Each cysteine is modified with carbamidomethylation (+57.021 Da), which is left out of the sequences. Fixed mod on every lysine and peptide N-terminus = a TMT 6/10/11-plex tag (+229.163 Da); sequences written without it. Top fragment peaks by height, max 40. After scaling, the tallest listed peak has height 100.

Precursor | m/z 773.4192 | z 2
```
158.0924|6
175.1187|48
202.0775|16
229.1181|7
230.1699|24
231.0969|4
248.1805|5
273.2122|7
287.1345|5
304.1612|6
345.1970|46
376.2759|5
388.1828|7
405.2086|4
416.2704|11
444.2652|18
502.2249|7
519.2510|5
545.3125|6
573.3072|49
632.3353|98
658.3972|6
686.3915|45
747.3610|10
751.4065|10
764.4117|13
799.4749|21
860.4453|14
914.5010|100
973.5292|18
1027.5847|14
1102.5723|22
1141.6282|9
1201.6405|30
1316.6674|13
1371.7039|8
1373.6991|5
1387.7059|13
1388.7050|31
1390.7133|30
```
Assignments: 175.1187 -> y1 +R | 304.1612 -> y2 +E | 405.2086 -> y3 +T | 519.2510 -> y4 +N | 632.3353 -> y5 +I | 747.3610 -> y6 +D | 860.4453 -> y7 +I | 973.5292 -> y8 +I | 1102.5723 -> y9 +E | 1201.6405 -> y10 +V | 345.1970 -> b1 +D | 444.2652 -> b2 +V | 573.3072 -> b3 +E | 686.3915 -> b4 +I | 799.4749 -> b5 +I | 914.5010 -> b6 +D | 1027.5847 -> b7 +I | 1141.6282 -> b8 +N | 158.0924 -> y1-NH3 | 287.1345 -> y2-NH3 | 388.1828 -> y3-NH3 | 502.2249 -> y4-NH3 | 416.2704 -> a2 | 545.3125 -> a3 | 658.3972 -> a4 | 764.4117 -> p-H2O++ | 229.1181 -> int VE | 231.0969 -> int TE | 230.1699 -> intact tag
Interpretation: DVEIIDINTER, high, 99%
Mods: only the fixed ones
Theoretical neutral mass: 1544.8249 Da
Mass error: -0.7 ppm
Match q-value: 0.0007
Order not fixed by the main ion series: none

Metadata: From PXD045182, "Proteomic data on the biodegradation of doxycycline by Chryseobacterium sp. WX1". Source organism: Chryseobacterium sp. P567. Enzyme: trypsin. MS2 spectra: HCD, acquired on Orbitrap Exploris 480.